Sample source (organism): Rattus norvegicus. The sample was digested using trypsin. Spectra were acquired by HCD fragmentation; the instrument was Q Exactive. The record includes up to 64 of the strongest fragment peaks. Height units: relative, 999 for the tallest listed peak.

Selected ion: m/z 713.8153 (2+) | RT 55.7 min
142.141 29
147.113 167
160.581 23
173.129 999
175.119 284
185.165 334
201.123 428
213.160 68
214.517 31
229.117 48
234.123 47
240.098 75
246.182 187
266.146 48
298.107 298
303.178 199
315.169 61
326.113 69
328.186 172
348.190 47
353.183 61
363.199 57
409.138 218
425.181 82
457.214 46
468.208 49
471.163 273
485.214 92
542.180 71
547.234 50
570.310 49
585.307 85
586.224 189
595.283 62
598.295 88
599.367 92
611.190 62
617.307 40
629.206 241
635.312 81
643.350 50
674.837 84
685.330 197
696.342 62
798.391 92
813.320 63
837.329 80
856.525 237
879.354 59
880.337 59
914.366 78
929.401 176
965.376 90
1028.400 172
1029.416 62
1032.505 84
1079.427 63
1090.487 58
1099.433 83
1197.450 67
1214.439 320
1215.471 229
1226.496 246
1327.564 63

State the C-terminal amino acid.
R = arginine.

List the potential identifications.
VLDANTCDYEQR - 99%

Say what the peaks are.
y1: 175.12
a2: 185.17
b2: 213.16
y2: 303.18
b3: 328.19
y4: 595.28
y6: 813.32
y7: 914.37
y8: 1028.40
y10-NH3: 1197.45
y11: 1327.56

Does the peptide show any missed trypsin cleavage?
Zero missed sites.

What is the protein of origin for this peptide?
Serine/threonine-protein kinase MARK1 (Mark1, O08678), residues 722 to 733; it is shared, with other genes numbering 1.

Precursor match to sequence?
From the calculated m/z, 713.8170, an error of -2.4 ppm follows.

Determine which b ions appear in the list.
b2 and b3.